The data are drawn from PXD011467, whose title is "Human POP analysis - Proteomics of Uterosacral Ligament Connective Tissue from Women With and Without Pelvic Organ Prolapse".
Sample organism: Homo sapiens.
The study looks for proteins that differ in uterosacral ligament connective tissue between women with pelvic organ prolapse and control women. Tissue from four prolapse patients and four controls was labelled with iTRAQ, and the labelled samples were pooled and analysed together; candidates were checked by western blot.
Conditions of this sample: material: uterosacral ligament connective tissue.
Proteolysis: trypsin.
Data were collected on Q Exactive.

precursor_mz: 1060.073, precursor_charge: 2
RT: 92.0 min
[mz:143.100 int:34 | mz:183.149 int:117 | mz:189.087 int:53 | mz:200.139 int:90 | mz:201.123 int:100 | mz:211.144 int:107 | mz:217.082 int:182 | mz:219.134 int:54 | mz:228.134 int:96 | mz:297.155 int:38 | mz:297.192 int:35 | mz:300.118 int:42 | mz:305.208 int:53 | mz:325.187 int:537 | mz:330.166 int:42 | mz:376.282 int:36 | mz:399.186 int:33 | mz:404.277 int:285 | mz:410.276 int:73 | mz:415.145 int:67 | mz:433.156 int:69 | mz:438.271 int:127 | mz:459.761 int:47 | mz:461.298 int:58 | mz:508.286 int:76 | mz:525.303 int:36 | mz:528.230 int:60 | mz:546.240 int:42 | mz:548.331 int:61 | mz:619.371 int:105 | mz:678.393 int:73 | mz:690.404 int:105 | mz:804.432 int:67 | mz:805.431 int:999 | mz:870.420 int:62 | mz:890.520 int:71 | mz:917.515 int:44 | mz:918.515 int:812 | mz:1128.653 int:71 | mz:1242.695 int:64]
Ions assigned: y2 (219.134), b1 (404.277), b2 (461.298), b3 (548.331), b4 (619.371), b5 (690.404), b6 (805.431), b7 (918.515), b9 (1128.653), b10 (1242.695), y2-H2O (201.123), a1 (376.282), a7 (890.520), internal-IP-CO (183.149), internal-SE-CO (189.087), internal-IN-CO (200.139), internal-IP (211.144), internal-SE (217.082), internal-IN (228.134), internal-PIN (325.187), internal-ISE (330.166), internal-SETD (433.156), internal-IPIN (438.271), internal-PINIS (525.303), whole tag (305.208)
Candidates: {"[iTRAQ8plex]-VGSAADIPINISETDLSL": "firm, 99%"}
Chemical formula: C85[13C]7H155N22[15N]O33
Calculated mass: 2118.1363 Da
Bonds covered: 10 of 17
Protein match: Filamin-A (FLNA, P21333)
Residues: 1965-1982
Specificity: one end was not made by the enzyme
Order not fixed by the main ion series: P8-I9, I11-L16, S17-L18